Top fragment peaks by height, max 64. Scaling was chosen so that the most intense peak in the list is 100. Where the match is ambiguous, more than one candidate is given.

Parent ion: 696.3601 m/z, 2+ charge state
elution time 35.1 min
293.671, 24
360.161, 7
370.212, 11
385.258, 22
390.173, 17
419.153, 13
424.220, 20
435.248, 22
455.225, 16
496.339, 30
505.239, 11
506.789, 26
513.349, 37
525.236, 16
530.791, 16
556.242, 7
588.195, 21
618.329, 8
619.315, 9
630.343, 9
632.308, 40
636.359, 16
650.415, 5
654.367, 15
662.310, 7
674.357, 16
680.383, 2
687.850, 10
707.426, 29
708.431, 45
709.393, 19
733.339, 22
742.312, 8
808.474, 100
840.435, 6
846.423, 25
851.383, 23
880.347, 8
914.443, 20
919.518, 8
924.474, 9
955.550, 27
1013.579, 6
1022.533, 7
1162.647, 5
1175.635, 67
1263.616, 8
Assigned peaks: 513.349 [y4] | 650.415 [y5] | 707.426 [y6] | 808.474 [y7] | 955.550 [y8] | 506.789 [y9²⁺] | 1175.635 [y10] | 742.312 [b7] | 419.153 [b4-H2O] | 687.850 [p-NH3²⁺]
Matches:
#1 TDYGFTGHPLRK (prob. 0.99)
Elemental formula: C63H94N18O18 | Monoisotopic mass: 1390.6993 Da | Precursor mass error: +4.5 ppm | Matched intensity: 36% | Neutral mass: 1390.706 Da | Specificity: one end was not made by the enzyme | Residues whose order the peaks leave open: T1-D2, P9-K12

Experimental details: The sample was prepared from Chlamydomonas reinhardtii. Protease for the digest: trypsin. Tandem mass spectra were obtained on Q Exactive.